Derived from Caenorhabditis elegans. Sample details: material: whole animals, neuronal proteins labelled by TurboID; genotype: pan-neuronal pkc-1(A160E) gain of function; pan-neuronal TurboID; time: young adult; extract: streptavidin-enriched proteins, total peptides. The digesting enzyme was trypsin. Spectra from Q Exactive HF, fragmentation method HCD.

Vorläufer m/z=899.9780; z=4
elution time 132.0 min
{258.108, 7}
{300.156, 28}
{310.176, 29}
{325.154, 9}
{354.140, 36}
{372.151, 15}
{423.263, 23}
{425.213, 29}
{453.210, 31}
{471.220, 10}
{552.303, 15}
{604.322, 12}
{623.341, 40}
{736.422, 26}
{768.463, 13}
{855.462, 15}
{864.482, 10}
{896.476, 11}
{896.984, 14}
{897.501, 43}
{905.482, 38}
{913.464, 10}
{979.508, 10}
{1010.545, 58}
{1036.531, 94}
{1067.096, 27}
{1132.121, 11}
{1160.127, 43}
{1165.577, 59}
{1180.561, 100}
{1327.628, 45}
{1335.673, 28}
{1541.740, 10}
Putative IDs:
1) KAIVAGEVEPTKEQIDTPILEGLEGDQLAELYK (99%)
Modifications: none
Chemical formula: C160H262N38O55
Calculated mass: 3595.8873 Da
Bond coverage: 16 of 32
Taxon: Caenorhabditis elegans
Neutral mass: 3595.883 Da
Order not fixed by the main ion series: K1-V8, P10-T17, P18-I19, Y32-K33
Peak annotations: y9 1036.531, y10 1165.577, b19²⁺ 1010.545, b22²⁺ 1160.127, b9 897.501, y5 623.341, b17²⁺ 905.482, y2 310.176, y12 1335.673, int(LEG) 300.156, b20²⁺ 1067.096, y6 736.422, y3 423.263, y4 552.303, b17-H2O²⁺ M+1 896.984, b8 768.463, b17-H2O²⁺ 896.476, y8 979.508, y7 864.482
Looks chimeric with: EQNVFPLEQFDEFR (2+, m/z 899.42): b2 258.108, b3 372.151, b4 471.220, y9 1180.561, y10 1327.628